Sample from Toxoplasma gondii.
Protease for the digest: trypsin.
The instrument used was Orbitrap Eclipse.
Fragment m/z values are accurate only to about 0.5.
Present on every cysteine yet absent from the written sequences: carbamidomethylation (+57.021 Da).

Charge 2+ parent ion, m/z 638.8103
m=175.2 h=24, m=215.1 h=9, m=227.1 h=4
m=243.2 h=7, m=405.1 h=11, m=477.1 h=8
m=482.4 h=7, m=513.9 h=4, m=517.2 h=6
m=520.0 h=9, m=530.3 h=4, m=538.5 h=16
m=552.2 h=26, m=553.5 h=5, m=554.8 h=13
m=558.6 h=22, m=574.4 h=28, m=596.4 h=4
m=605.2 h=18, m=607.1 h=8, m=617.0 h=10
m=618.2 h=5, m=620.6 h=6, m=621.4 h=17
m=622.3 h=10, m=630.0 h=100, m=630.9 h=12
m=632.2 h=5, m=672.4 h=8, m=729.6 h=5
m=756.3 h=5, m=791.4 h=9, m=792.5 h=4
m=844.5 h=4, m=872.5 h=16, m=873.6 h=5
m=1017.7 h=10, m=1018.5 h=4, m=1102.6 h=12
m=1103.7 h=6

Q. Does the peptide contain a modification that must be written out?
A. Modifications to report: none.

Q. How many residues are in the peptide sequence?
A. It contains 11 residues.

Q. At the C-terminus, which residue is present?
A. Arginine, written R.

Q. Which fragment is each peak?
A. 175.2: y(1), 405.1: y(3), 605.2: y(5), 791.4: y(7), 574.4: y(10)(2+), 243.2: b(2), 672.4: b(6), 872.5: b(8), 1102.6: b(10), 215.1: a(2), 844.5: a(8), 630.0: precursor-H2O(2+), 792.5: y(7) M+1, 873.6: b(8) M+1, 1103.7: b(10) M+1

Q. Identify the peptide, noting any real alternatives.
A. ELSRGEAETER
Match probability: 0.99

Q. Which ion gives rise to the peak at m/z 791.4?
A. The peak at m/z 791.4 is assigned to y(7), which represents the last 7 residues (GEAETER), charge 1+.

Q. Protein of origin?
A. Uncharacterized protein (TGME49_224700, S8F0H4), residues 863 to 873.